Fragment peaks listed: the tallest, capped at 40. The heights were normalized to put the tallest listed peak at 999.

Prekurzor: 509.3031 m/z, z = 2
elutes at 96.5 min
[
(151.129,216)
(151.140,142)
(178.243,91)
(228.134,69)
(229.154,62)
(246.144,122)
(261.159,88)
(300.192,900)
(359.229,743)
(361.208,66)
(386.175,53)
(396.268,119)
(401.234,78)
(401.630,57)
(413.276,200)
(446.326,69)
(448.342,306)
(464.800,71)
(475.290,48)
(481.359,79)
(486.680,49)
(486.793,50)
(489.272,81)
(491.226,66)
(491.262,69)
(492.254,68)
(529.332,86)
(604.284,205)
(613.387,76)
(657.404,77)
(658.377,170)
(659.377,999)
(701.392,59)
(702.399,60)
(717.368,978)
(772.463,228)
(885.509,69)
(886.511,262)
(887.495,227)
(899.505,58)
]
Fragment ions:
y2 +NI	246.14
y3 +L	359.23
y5 +GL	529.33
y6 +E	658.38
b2 +FI	261.16
b4 +VE	489.27
b6 +GL	659.38
b7 +L	772.46
b8 +N	886.51
y2-H2O	228.13
Candidate peptides:
- FIVEGLLNI (prob. 99%)
PTMs: none
Formula: C49H80N10O13
Monoisotopic mass: 1016.5906 Da
Matched intensity: 38%
Backbone bonds with an ion: 6 of 8
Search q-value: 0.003

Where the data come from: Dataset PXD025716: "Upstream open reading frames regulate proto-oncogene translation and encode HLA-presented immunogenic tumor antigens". The sample material stems from Homo sapiens. The samples were not digested with a protease. Fragmentation used: CID.